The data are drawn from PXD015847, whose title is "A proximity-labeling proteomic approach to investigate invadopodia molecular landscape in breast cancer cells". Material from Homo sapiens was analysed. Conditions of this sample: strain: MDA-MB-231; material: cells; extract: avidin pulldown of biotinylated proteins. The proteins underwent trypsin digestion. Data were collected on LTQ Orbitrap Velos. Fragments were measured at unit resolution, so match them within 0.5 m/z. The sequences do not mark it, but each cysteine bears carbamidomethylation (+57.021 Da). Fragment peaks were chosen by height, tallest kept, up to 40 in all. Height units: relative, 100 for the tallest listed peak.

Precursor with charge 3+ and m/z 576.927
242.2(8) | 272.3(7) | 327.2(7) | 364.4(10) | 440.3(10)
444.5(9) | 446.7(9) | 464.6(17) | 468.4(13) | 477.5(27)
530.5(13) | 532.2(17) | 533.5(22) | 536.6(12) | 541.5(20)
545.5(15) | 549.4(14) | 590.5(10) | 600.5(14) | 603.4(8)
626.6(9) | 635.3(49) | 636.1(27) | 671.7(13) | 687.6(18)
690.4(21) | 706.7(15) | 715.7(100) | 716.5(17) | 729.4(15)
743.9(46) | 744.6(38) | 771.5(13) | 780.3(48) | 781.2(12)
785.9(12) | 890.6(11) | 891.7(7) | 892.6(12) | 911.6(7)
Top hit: unknown